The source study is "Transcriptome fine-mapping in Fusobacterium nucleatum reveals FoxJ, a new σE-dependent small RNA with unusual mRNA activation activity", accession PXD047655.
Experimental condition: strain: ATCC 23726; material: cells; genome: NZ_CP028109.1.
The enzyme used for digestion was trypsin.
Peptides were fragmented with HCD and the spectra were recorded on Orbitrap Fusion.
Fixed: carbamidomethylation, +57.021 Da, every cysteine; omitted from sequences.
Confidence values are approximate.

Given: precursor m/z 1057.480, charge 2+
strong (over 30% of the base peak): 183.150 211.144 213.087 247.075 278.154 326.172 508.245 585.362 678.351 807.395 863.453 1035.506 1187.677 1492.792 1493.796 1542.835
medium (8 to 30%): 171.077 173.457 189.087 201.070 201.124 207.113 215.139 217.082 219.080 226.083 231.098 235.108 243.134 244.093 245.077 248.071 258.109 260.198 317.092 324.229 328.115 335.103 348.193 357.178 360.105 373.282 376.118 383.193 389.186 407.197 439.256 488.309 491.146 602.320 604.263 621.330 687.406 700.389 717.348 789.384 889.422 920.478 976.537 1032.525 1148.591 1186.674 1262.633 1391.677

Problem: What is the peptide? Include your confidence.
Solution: TSSCSSLENLDIEGLTEMK
Assignment confidence: 90%

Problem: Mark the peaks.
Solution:
b2-H2O	171.08
b2	189.09
b3-H2O	258.11
y2	278.15
SSC-H2O internal	317.09
SSC internal	335.10
LEN internal	357.18
y3-H2O	389.19
y3	407.20
y4	508.25
y5	621.33
y6	678.35
y7-H2O	789.38
y7	807.40
y8	920.48
y9	1035.51
y10	1148.59
y11	1262.63
y12	1391.68

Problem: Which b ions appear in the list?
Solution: b2.

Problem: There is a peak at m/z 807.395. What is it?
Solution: Peak at m/z 807.395, assigned y7: the last 7 residues (EGLTEMK), charge 1+.

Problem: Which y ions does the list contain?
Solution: y2, y3, y4, y5, y6, y7, y8, y9, y10, y11 and y12.

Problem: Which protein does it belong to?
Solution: Uncharacterized protein (HMPREF0397_1125, D5RD40), residues 48 to 66.